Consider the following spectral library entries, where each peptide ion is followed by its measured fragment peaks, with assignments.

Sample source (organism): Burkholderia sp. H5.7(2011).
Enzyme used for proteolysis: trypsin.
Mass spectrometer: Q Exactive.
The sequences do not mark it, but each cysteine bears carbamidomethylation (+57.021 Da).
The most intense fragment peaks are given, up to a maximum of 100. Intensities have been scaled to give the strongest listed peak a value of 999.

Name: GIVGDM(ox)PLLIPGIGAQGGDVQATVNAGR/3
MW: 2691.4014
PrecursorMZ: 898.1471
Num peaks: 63
200.104 50 internal AQ
211.144 46 internal PL
228.135 44 internal VQ
232.141 112 y2
240.171 57
257.127 31 internal GAQ
268.166 104 internal IPG
299.170 33 internal VQA
303.177 50 y3
303.680 171
318.181 61
324.230 116 internal PLL
325.187 156 internal PGIG
368.227 43
396.225 163 internal PGIGA
413.249 57
417.219 258 y4
436.224 41
437.310 40 internal PLLI
516.288 159 y5
524.286 205 internal PGIGAQ
530.228 55
581.302 49
589.267 143 b6
617.342 304 y6
627.815 63 y13-H2O++
643.315 62
670.380 45
688.377 498 y7
742.376 66
753.355 255
756.400 58
799.406 196 b8
813.418 58
816.432 546 y8
825.424 69 y18-H2O++
825.919 155 y18-NH3++
826.409 42
834.427 999 y18++
845.897 46
848.488 59 b9-CH4SO
852.432 45
871.475 65
890.962 168 y19++
894.469 53 b9-H2O
912.487 384 b9
915.503 292 y9
916.493 128
961.570 64 b10-CH4SO
980.486 125
1007.556 45 b10-H2O
1018.546 49
1022.553 49
1025.574 375 b10
1030.534 154 y10
1051.542 43
1087.558 281 y11
1144.575 747 y12
1179.640 110 b12
1255.609 140 y13-NH3
1272.640 204 y13
1343.653 51 y14
1400.669 208 y15
Reliability: 0.99